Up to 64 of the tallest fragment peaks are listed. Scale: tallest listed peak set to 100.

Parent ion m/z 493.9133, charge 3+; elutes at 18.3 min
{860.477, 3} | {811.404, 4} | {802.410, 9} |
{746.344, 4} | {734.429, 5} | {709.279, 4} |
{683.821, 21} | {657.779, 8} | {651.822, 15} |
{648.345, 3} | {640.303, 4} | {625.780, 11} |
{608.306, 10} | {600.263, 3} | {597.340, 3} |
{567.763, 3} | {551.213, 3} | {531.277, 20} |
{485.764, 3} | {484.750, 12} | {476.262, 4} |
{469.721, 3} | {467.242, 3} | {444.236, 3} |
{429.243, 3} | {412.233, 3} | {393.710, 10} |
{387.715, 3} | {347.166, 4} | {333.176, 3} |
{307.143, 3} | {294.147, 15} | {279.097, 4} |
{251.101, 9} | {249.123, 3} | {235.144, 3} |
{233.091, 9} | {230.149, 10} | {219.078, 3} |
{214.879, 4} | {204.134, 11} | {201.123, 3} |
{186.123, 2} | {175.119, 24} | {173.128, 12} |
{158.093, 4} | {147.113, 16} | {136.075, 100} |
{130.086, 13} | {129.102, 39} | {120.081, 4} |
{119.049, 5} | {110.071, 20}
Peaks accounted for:
147.11 → y1+
204.13 → y2+
333.18 → y3+
531.28 → y5+
640.30 → y11++
683.82 → y12++
201.12 → b2+
129.10 → y1-H2O+
130.09 → y1-NH3+
186.12 → y2-H2O+
608.31 → y11-CH4SO++
651.82 → y12-CH4SO++
173.13 → a2+
136.08 → imm Y
Matches:
1) LSNRPAYM[Oxidation]PTEGK | 0.99
Mass error: -0.5 ppm; Matched intensity: 54%; Residues whose order the peaks leave open: N3-M8, P9-T10

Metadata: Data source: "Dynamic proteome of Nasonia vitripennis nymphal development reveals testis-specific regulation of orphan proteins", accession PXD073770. The sample under study is from Nasonia vitripennis. Proteins were subjected to digestion with trypsin. Recorded on Q Exactive HF.